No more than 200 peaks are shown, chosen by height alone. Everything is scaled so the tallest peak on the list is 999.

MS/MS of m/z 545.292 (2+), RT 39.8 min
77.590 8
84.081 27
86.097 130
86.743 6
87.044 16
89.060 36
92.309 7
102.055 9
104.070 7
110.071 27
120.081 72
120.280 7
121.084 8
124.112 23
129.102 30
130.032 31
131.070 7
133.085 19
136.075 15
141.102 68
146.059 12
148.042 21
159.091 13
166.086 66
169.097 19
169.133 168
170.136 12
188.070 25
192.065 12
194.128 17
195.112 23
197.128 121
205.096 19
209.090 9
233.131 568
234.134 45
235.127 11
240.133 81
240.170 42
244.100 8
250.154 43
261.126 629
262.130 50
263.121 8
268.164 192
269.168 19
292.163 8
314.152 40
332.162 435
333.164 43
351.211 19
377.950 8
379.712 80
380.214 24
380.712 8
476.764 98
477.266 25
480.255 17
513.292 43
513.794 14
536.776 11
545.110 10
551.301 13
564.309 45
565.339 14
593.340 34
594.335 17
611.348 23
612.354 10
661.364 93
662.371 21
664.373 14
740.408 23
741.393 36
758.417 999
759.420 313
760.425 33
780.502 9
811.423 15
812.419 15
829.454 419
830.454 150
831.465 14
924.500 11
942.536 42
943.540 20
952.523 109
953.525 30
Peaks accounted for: 166.086 = y1, 564.309 = y4, 661.364 = y5, 758.417 = y6, 379.712 = y6++, 829.454 = y7, 942.536 = y8, 261.126 = b2, 332.162 = b3, 924.500 = b8, 740.408 = y6-H2O, 741.393 = y6-NH3, 812.419 = y7-NH3, 197.128 = b2-CH4SO, 268.164 = b3-CH4SO, 314.152 = b3-H2O, 233.131 = a2, 513.292 = p-CH4SO++, 536.776 = p-NH3++, 141.102 = internal AP-CO, 169.097 = internal AP, 195.112 = internal PP, 351.211 = internal PPR, 480.255 = internal PPRE, 593.340 = internal PPREL, 86.097 = immonium L/I, 102.055 = immonium E, 120.081 = immonium F, 121.084 = immonium F iso1, 234.134 = a2 iso1, 262.130 = b2 iso1, 269.168 = b3-CH4SO iso1, 333.164 = b3 iso1, 380.214 = y6++ iso1, 380.712 = y6++ iso2, 513.794 = p-CH4SO++ iso1, 662.371 = y5 iso1, 759.420 = y6 iso1, 760.425 = y6 iso2, 830.454 = y7 iso1, 831.465 = y7 iso2, 943.540 = y8 iso1
Assignment: M[+15.9949]LAPPRELF (confidence 0.99)
Modified residues: oxidation on M1
Elemental formula: C50H80N12O13S
Monoisotopic mass: 1088.5689 Da
Share of listed intensity explained: 81%
Source protein: CCR4-NOT transcription complex subunit 11 (CNOT11, Q9UKZ1)
Organism: Homo sapiens
Measured neutral mass: 1088.569 Da
Order taken from the database: R6-L8

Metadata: The biological source of the sample is Homo sapiens. Sample details: material: kidney tumour tissue; clinical group: renal cell carcinoma; extract: HLA class I immunopeptides (W6/32 immunoprecipitation); fraction: 6. There was no protease digestion in this experiment. Spectra from Q Exactive HF.